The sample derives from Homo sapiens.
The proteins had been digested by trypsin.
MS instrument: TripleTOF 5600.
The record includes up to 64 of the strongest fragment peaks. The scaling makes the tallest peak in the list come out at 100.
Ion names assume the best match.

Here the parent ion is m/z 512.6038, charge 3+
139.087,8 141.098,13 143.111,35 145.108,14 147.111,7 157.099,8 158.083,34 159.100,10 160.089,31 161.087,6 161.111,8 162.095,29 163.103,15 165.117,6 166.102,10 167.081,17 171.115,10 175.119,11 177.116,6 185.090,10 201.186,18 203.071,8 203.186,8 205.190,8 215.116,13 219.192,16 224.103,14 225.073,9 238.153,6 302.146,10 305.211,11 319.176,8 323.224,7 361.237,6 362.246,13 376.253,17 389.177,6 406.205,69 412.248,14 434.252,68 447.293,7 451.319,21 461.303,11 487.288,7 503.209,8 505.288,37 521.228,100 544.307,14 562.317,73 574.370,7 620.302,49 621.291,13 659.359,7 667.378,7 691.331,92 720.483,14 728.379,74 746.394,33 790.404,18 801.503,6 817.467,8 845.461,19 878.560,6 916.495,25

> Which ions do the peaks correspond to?
175.12 (y1 +R), 319.18 (y3 +SG), 160.09 (y3^2+), 406.21 (y4 +S), 521.23 (y5 +D), 620.30 (y6 +V), 691.33 (y7 +A), 790.40 (y8 +V), 434.25 (b1 +[iTRAQ8plex]-E), 505.29 (b2 +A), 562.32 (b3 +G), 659.36 (b4 +P), 746.39 (b5 +S), 845.46 (b6 +V), 916.50 (b7 +A), 215.12 (y2-NH3), 302.15 (y3-NH3), 389.18 (y4-NH3), 503.21 (y5-H2O), 487.29 (b2-H2O), 544.31 (b3-H2O), 728.38 (b5-H2O), 817.47 (a6), 167.08 (PS-H2O internal), 185.09 (PS internal), 305.21 (intact tag)

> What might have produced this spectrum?
[iTRAQ8plex]-EAGPSVAVDSSGR (prob. 99%)

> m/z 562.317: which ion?
The peak at m/z 562.317 comes from b3, that is, the first 3 residues (EAG), charge 1+.

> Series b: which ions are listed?
b1, b2, b3, b4, b5, b6 and b7.